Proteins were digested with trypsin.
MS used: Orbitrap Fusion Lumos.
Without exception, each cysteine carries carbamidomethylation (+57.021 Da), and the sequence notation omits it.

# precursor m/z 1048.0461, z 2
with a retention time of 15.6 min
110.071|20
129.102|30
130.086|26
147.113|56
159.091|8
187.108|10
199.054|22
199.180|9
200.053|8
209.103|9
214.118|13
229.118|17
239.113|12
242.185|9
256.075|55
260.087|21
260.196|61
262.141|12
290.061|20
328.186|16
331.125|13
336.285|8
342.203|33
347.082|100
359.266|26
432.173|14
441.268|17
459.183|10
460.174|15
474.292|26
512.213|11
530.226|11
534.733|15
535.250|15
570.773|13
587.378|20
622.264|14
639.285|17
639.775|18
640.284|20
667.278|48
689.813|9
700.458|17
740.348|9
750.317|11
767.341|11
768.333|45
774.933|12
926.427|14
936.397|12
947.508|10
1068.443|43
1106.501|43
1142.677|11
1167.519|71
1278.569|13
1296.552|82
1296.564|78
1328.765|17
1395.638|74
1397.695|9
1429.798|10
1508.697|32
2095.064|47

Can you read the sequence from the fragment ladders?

The precursor, m/z 1048.0461 with charge state 2+, has neutral mass 2094.078 Da.

y series, reading in from the C-terminus, initial value water plus a proton (19.018):
y1 147.113: +128.095 = K
y2 260.196: +113.083 = L/I
y3 359.266: +99.070 = V
y4 474.292: +115.026 = D
y5 587.378: +113.086 = L/I
y6 700.458: +113.080 = L/I
Last y ion to MH+: 1394.63 = a gap, left open

Start at 1.007 (a proton) and follow the b series from the N-terminus:
b 260.087: +259.080 = a mass that would fit C(+57.02) + V, or M + Q
b 331.125: +71.038 = A
b 459.183: +128.058 = Q
b 530.226: +71.043 = A
b 667.278: +137.052 = H
b 768.333: +101.055 = T
b 1068.443: +300.110 = a mass that would fit H + Y, or N + W
b 1167.519: +99.076 = V
b 1296.564: +129.045 = E
b 1395.638: +99.074 = V

Together the steps give (259.080 Da)AQAHT(300.110 Da)VEVLLDVLK, with each open stretch written as its mass. Mass does not tell L from I, so L stands for either.

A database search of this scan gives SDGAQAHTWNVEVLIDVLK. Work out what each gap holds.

The gap of 259.080 is SDG, calculated 259.080.
The gap of 300.110 is WN, calculated 300.122.
Whole peptide: calculated 2094.075 Da, measured 2094.078.

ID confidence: secure
Fragment matches: {"110.07": "imm. H", "129.10": "y(1)-H2O", "130.09": "y(1)-NH3", "147.11": "y(1)", "159.09": "imm. W", "209.10": "internal-AH", "214.12": "internal-NV", "229.12": "internal-VE", "239.11": "internal-HT", "242.19": "y(2)-H2O", "260.09": "b(3)", "260.20": "y(2)", "328.19": "internal-VEV", "331.13": "b(4)", "342.20": "internal-EVL", "359.27": "y(3)", "441.27": "internal-VEVL", "459.18": "b(5)", "474.29": "y(4)", "512.21": "b(6)-H2O", "530.23": "b(6)", "534.73": "b(10) 2+", "587.38": "y(5)", "639.29": "a(7)", "639.78": "b(12)-H2O 2+", "667.28": "b(7)", "689.81": "b(13)-NH3 2+", "700.46": "y(6)", "750.32": "b(8)-H2O", "768.33": "b(8)", "774.93": "y(13)-NH3 2+", "936.40": "b(9)-H2O", "1068.44": "b(10)", "1167.52": "b(11)", "1278.57": "b(12)-H2O", "1296.56": "b(12)", "1395.64": "b(13)", "1508.70": "b(14)"}